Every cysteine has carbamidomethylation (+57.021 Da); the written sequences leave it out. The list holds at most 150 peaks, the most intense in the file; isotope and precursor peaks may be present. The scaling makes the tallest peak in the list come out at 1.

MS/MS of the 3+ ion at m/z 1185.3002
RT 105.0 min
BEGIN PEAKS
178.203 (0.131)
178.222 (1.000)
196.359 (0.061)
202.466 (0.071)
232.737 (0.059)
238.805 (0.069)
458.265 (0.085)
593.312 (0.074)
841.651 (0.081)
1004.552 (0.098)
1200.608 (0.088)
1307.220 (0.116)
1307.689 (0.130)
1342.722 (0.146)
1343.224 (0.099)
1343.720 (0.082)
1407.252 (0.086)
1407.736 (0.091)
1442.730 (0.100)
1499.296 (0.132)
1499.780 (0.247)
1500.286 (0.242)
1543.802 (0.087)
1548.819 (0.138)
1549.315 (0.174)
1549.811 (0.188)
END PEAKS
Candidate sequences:
1. SLTGVVNAQALTSAFSPHTKPWIGLAEALGTLM[Oxidation]R	60%
Peak annotations:
b5	458.265
y5	593.312
y24 2+	1307.220
y25 2+	1342.722
y25 2+ 13C	1343.224
y25 2+ 13C2	1343.720
y28 2+	1499.296
y29 2+	1548.819
y29 2+ 13C	1549.315
y29 2+ 13C2	1549.811

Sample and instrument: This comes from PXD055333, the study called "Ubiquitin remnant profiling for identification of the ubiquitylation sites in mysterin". The sample analysed here came from Homo sapiens. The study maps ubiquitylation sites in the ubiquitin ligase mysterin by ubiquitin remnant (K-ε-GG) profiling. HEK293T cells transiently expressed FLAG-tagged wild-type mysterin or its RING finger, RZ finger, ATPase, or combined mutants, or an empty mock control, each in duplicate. Sample conditions: strain: HEK293T; material: cells; genotype: mysterin RING finger mutant (H4014N) overexpression; extract: K-ε-GG ubiquitin remnant peptide enrichment. The peptides come from proteins digested with trypsin. MS2 spectra: HCD, acquired on Orbitrap Fusion Lumos.